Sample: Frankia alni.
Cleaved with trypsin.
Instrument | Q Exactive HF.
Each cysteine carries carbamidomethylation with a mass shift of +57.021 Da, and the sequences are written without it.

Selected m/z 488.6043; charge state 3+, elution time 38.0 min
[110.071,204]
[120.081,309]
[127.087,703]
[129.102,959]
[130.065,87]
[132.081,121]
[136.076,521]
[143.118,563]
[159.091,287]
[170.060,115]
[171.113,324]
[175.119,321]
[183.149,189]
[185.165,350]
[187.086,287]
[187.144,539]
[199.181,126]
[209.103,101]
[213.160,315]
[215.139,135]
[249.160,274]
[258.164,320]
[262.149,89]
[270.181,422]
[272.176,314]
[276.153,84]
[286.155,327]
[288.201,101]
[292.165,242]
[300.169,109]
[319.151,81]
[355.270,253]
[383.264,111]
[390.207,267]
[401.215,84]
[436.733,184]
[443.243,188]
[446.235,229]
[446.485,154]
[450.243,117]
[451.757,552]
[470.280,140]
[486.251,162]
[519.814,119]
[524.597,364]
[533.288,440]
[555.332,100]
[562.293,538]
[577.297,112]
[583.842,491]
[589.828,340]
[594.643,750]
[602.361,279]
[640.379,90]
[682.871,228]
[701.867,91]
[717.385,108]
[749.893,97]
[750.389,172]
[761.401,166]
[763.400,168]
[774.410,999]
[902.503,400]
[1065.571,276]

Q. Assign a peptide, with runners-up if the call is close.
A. {"VWIYKGDIVQSR": "99%"}

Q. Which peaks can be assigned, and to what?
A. 175.119 (y1+ +R), 262.149 (y2+ +S), 390.207 (y3+ +Q), 602.361 (y5+ +IV), 717.385 (y6+ +D), 774.410 (y7+ +G), 902.503 (y8+ +K), 451.757 (y8++), 1065.571 (y9+ +Y), 533.288 (y9++), 589.828 (y10++ +I), 682.871 (y11++ +W), 286.155 (b2+ +VW), 562.293 (b4+ +IY), 443.243 (y8-NH3++), 258.164 (a2+), 136.076 (Imm-Y), 159.091 (Imm-W)